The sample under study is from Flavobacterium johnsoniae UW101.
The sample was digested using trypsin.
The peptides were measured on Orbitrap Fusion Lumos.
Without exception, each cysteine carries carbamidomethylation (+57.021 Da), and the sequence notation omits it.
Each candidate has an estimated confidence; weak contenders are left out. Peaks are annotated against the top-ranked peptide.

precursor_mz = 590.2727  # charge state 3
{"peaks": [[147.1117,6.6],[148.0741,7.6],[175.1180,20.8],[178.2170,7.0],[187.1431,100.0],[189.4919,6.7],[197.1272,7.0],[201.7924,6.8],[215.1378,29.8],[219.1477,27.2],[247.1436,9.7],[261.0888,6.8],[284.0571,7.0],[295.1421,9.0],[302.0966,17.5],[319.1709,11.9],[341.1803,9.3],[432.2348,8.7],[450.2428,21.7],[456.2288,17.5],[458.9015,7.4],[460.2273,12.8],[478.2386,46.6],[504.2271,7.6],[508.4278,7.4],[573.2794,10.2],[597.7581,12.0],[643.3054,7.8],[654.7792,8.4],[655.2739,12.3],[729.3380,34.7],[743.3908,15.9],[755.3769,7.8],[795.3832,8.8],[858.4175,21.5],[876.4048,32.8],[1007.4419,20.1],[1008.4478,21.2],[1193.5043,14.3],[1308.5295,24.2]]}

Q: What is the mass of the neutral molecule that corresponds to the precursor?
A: It is 1767.796 Da, since (m/z − 1.00728) × 3 gives that value.

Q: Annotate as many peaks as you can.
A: y1+ (175.1180) | y3+ (319.1709) | y4+ (456.2288) | y6+ (729.3380) | y7+ (876.4048) | y8+ (1007.4419) | y8++ (504.2271) | y10+ (1193.5043) | y11+ (1308.5295) | b2+ (215.1378) | b2-H2O+ (197.1272) | a2+ (187.1431) | int(FV-CO) (219.1477) | int(FV) (247.1436) | int(EM) (261.0888) | int(DGE) (302.0966) | y8+ 13C (1008.4478)

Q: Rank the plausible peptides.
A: TIFVDGEMFSWHGSR (secure, 99%)

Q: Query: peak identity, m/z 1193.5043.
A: m/z 1193.5043 corresponds to y10+, i.e. the last 10 residues (GEMFSWHGSR), charge 1+.